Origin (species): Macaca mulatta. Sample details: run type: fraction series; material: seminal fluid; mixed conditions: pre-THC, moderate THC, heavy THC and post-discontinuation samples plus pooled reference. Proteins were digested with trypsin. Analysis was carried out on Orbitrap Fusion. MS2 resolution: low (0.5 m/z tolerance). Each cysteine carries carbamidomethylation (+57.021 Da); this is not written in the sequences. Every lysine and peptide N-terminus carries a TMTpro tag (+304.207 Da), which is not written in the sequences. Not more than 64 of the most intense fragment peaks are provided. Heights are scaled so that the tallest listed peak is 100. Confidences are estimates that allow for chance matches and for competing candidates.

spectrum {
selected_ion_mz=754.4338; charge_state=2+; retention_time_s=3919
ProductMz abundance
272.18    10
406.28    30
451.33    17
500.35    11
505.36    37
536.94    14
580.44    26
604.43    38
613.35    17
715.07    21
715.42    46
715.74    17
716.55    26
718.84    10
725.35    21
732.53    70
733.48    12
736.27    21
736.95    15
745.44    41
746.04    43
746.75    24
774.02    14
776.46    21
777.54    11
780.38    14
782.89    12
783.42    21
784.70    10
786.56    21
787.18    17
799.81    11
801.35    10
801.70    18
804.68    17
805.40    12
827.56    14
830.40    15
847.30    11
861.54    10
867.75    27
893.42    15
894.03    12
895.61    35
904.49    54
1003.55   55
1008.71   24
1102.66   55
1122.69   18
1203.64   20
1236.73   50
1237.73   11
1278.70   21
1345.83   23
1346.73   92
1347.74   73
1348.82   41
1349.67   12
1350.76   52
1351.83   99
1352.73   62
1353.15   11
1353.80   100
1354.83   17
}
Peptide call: TVVQYLNNPR (prob. 99%)
PTMs: only the fixed ones
Error: +3.4 ppm
Share of listed intensity explained: 36%
Cleavages seen: 8 of 9
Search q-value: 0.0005
Neutral mass: 1506.853 Da
Order not shown by the fragments: P9-R10
Labelled peaks: 272.18: y2, 406.28: b1, 500.35: y4, 505.36: b2, 604.43: b3, 613.35: y5, 715.42: b4-NH3, 732.53: b4, 733.48: b4 13C, 745.44: parent-H2O++, 776.46: y6, 777.54: y6 13C, 895.61: b5, 904.49: y7, 1003.55: y8, 1008.71: b6, 1102.66: y9, 1122.69: b7, 1236.73: b8, 1237.73: b8 13C